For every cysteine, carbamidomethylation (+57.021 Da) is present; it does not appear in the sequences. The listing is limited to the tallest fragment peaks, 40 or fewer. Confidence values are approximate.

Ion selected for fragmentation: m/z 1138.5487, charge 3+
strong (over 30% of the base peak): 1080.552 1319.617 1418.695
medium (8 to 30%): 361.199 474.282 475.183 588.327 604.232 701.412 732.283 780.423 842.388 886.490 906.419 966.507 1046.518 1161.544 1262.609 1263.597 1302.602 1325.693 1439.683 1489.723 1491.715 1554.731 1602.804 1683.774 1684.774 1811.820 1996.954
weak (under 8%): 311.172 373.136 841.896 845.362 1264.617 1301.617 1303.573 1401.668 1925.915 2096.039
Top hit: TLVTDLHWNPFDDEQLAVGTDCGQINLWR
Assignment confidence: high
Lower-ranked matches: none found
PTMs: only the fixed ones
Elemental formula: C151H225N41O48S
Theoretical neutral mass: 3412.6146 Da
Precursor mass error: +2.8 ppm
Matched intensity: 83%
Fragment assignments: 361.199 y2, 474.282 y3, 588.327 y4, 701.412 y5, 886.490 y7, 1046.518 y8, 1161.544 y9, 1262.609 y10, 1319.617 y11, 1418.695 y12, 1489.723 y13, 1602.804 y14, 780.423 b7, 966.507 b8, 1080.552 b9, 1439.683 b12, 1554.731 b13, 1683.774 b14, 842.388 b14++, 1811.820 b15, 906.419 b15++, 1301.617 y11-H2O, 1302.602 y11-NH3, 1401.668 y12-NH3, 373.136 int(DEQ), 475.183 int(PFDD), 732.283 int(PFDDEQ), 1684.774 b14 isotope

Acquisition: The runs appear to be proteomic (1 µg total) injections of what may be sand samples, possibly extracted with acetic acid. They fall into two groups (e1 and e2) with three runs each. The peptides come from proteins digested with trypsin. The method of fragmentation was HCD.